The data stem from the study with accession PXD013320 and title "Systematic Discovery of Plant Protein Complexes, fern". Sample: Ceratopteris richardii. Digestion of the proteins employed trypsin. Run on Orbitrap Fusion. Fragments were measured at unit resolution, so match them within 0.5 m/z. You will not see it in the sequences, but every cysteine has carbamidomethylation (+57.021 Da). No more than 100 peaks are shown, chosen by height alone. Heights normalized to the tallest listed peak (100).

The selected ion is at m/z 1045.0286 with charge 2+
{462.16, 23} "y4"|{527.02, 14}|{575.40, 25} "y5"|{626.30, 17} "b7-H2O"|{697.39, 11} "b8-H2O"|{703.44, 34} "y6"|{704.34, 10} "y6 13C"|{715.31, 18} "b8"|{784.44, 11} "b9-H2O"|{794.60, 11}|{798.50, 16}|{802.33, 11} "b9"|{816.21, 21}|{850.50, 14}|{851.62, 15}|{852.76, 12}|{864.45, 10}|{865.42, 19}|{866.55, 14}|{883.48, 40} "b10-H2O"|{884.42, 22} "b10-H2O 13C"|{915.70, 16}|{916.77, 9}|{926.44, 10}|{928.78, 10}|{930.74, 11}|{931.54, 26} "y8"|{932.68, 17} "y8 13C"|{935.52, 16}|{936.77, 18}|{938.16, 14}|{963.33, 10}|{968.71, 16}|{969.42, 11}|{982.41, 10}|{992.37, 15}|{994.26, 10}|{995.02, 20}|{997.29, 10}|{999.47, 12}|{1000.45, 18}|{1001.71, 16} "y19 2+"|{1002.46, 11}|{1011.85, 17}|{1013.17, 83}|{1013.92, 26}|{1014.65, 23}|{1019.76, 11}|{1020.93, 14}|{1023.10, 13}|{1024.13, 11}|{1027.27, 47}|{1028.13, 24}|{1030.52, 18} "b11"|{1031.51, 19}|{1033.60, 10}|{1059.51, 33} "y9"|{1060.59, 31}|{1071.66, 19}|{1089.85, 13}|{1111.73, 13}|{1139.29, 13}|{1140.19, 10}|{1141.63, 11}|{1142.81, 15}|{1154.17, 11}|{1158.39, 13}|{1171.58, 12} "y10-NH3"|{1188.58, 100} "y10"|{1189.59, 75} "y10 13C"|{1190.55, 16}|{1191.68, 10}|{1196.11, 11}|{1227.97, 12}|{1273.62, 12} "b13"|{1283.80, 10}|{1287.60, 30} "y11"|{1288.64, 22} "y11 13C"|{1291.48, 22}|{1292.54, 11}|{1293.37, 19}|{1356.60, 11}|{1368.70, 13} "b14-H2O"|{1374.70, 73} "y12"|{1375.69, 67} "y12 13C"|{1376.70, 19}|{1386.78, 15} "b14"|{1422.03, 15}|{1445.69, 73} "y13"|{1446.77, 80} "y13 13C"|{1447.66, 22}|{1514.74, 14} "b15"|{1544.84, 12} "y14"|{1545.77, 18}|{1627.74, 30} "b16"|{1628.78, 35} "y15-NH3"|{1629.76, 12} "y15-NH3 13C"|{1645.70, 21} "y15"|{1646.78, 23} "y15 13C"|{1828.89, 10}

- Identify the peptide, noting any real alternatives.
  SGAEVTVASVEQDLQIEASR (confident)

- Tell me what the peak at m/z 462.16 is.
  The peak at m/z 462.16 is assigned to y4, which represents the last 4 residues (EASR), charge 1+.

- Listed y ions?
  y4, y5, y6, y8, y9, y10, y11, y12, y13, y14, y15 and y19.